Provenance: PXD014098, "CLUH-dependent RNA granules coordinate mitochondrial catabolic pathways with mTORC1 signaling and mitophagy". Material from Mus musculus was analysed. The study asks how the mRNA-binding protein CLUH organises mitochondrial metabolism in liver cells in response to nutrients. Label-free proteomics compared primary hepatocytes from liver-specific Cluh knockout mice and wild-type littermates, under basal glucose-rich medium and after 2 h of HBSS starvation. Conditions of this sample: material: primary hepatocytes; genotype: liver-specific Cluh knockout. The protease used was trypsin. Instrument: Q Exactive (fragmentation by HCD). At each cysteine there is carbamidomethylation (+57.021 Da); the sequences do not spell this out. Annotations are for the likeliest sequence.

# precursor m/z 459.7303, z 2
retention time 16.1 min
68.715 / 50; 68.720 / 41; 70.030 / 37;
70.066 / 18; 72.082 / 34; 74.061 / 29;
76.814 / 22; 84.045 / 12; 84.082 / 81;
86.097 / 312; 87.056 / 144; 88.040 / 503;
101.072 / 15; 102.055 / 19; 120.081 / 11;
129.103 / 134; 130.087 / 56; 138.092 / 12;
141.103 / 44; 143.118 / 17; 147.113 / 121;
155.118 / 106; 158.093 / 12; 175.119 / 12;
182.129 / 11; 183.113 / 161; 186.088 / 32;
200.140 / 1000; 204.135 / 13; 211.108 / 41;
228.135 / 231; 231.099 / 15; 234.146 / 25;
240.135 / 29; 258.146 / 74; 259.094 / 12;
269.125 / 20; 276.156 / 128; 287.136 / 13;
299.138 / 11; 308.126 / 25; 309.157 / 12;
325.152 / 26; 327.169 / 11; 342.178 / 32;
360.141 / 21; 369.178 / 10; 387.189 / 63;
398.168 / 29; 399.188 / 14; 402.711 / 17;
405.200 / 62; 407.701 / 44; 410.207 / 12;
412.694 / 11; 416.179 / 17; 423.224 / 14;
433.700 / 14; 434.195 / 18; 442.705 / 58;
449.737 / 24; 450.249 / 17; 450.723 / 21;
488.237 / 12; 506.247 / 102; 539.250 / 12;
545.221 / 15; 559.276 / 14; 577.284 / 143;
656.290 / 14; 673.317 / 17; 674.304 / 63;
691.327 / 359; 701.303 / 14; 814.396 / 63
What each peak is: immonium T = 74.061, immonium E-H2O = 84.045, immonium K-NH3 = 84.082, immonium L/I = 86.097, a1 = 87.056, immonium E = 102.055, y1-H2O = 129.103, y1-NH3 = 130.087, y1 = 147.113, internal NA-CO = 158.093, internal NA = 186.088, a2 = 200.140, b2-NH3 = 211.108, b2 = 228.135, internal TE = 231.099, y2-H2O = 258.146, internal EE = 259.094, internal NAT-H2O = 269.125, y2 = 276.156, internal NAT = 287.136, b3-NH3 = 325.152, b3 = 342.178, internal TEE = 360.141, y3-H2O = 387.189, y7(2+) = 402.711, y3 = 405.200, internal NATE = 416.179, precursor-H2O(2+) = 450.723, y4-H2O = 488.237, y4 = 506.247, y5-H2O = 559.276, y5 = 577.284, y6-H2O = 673.317, y6-NH3 = 674.304, y6 = 691.327
Sequence: NLNATEEK
Confidence in the match: very strong, 99%
Modified residues: none
Formula: C37H63N11O16
Monoisotopic mass: 917.4454 Da
Precursor mass error: +0.7 ppm
Explained intensity: 68%
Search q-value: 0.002
Precursor neutral mass: 917.446 Da